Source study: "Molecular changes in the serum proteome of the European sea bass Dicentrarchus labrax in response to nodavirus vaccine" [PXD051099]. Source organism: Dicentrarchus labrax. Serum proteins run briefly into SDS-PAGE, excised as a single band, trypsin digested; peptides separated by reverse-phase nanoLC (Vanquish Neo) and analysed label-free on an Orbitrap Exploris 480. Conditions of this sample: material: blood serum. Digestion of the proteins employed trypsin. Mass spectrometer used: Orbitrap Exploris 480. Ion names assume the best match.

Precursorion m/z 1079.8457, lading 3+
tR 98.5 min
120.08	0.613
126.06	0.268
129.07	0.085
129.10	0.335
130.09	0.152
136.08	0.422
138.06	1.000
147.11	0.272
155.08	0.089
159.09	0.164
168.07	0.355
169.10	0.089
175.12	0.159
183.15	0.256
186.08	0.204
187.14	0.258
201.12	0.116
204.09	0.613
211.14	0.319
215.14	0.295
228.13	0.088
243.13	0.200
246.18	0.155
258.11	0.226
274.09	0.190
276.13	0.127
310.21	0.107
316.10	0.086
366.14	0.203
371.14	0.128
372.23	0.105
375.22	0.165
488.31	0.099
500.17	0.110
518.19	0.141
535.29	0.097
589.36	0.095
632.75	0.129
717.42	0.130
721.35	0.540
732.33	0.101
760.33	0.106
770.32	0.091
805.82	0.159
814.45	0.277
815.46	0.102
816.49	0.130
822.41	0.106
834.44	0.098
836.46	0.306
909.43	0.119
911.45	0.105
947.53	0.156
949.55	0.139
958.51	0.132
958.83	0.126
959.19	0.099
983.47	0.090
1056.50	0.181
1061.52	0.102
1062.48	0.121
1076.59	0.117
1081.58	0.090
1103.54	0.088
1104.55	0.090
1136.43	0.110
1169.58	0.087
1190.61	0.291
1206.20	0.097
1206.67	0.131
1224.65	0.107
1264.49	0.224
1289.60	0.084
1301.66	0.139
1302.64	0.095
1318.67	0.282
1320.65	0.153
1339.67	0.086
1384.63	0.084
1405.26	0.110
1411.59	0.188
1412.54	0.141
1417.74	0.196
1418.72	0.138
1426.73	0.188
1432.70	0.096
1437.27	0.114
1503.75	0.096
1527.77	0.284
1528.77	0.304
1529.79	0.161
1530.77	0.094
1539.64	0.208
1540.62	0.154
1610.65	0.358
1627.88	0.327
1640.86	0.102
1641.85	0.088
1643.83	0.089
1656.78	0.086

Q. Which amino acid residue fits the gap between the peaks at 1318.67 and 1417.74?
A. The separation is 99.07, consistent with valine (V) at residue mass 99.07.

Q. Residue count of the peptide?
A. 28 residues long.

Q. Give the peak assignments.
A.
* 120.08 = imm F
* 129.10 = y_1-H2O
* 130.09 = y_1-NH3
* 147.11 = y_1
* 246.18 = y_2
* 258.11 = b_3-H2O
* 310.21 = PLV internal
* 375.22 = y_3
* 488.31 = y_4
* 589.36 = y_5
* 632.75 = b_11++
* 717.42 = y_6
* 760.33 = b_7
* 770.32 = b_13++
* 814.45 = y_14++
* 816.49 = y_7
* 947.53 = y_8
* 1136.43 = b_10
* 1190.61 = y_10
* 1264.49 = b_11
* 1301.66 = y_11-NH3
* 1318.67 = y_11
* 1417.74 = y_12
* 1539.64 = b_13
* 1610.65 = b_14
* 1627.88 = y_14

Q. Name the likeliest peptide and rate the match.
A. TSSEAFHSC[+57.0215]EQFQAPLVQNEMVQTLEVK, very high
Probably co-isolated: EMQEITSDFQIGFGSIVEK, 2+, precursor 1079.53. Ions: b_4 518.19, b_6 732.33, y_8 836.46, y_13 1426.73, y_14 1527.77, y_15 1640.86